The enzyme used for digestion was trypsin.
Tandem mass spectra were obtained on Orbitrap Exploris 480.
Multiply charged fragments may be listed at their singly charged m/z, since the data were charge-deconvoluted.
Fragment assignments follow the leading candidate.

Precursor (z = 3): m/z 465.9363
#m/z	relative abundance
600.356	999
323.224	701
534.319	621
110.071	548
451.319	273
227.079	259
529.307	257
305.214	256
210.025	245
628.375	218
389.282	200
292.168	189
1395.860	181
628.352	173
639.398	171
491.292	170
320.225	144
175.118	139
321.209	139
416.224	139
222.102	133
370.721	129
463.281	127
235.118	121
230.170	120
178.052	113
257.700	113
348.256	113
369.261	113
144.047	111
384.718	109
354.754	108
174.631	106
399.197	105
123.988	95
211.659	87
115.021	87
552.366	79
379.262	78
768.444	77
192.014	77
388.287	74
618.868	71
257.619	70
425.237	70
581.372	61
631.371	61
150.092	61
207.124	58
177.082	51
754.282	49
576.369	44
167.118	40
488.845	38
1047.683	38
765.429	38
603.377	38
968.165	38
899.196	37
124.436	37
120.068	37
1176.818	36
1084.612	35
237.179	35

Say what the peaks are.
175.118 y_1, 416.224 y_4, 529.307 y_5, 628.375 y_6, 765.429 y_7, 463.281 b_2, 534.319 b_3, 631.371 b_4, 384.718 b_5^2, 399.197 y_4-NH3, 603.377 a_4, 110.071 immonium H, 305.214 whole tag

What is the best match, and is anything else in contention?
(tmtpro)-SAAPHVLPGSR
ID confidence: 99%

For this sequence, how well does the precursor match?
Theoretical m/z 465.9391; mass error -6.0 ppm.